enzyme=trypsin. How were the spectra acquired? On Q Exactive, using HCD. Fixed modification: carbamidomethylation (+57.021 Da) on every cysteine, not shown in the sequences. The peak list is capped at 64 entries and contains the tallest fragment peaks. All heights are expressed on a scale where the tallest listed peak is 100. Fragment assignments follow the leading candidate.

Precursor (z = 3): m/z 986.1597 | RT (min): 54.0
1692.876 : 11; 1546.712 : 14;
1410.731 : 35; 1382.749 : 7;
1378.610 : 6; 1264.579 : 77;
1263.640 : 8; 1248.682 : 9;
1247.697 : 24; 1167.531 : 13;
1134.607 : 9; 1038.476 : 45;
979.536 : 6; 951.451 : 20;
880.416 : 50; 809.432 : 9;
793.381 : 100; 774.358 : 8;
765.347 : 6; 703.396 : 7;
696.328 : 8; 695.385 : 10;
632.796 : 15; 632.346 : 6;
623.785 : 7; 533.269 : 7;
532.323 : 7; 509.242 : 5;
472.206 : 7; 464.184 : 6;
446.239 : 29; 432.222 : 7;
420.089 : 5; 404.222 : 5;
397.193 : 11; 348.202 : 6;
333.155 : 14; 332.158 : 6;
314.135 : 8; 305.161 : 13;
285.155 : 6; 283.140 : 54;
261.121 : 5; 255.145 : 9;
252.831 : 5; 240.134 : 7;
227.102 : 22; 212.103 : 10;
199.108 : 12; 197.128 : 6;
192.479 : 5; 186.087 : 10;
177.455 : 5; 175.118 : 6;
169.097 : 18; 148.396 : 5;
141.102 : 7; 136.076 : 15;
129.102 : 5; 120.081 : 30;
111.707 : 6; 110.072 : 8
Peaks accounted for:
m/z 175.118: y1 +R
m/z 446.239: y4 +PSS
m/z 533.269: y5 +S
m/z 696.328: y6 +Y
m/z 793.381: y7 +P
m/z 397.193: y7 2+
m/z 880.416: y8 +S
m/z 951.451: y9 +A
m/z 1038.476: y10 +S
m/z 1167.531: y11 +E
m/z 1264.579: y12 +P
m/z 632.796: y12 2+
m/z 1378.610: y13 +N
m/z 1546.712: y15 +PA
m/z 186.087: b3 +GGA
m/z 333.155: b4 +F
m/z 432.222: b5 +V
m/z 1134.607: b12
m/z 1247.697: b13 +L
m/z 1410.731: b14 +Y
m/z 1692.876: b17 +PAN
m/z 332.158: y3-NH3
m/z 623.785: y12-H2O 2+
m/z 765.347: y15-NH3 2+
m/z 305.161: a4
m/z 1382.749: a14
m/z 141.102: int(PA-CO)
m/z 169.097: int(PA)
m/z 199.108: int(PE-CO)
m/z 212.103: int(NP)
m/z 227.102: int(PE)
m/z 261.121: int(YP)
m/z 283.140: int(PAN)
m/z 285.155: int(GLN)
m/z 314.135: int(PES)
m/z 348.202: int(PIH)
m/z 472.206: int(PESAS)
m/z 532.323: int(PIHAL)
m/z 695.385: int(PIHALY)
m/z 110.072: immonium H
m/z 120.081: immonium F
m/z 136.076: immonium Y
Potential peptides:
* GGAFVGLNPIHALYPANPESASPYSPSSR (99%)
Formula: C133H198N36O41 | Monoisotopic mass: 2955.4515 Da | Precursor mass error: +1.9 ppm | Explained intensity: 86% | Bonds covered: 17 of 28 | Residues the ladder does not order: G1-A3, G6-A12, P15-A16, P26-S28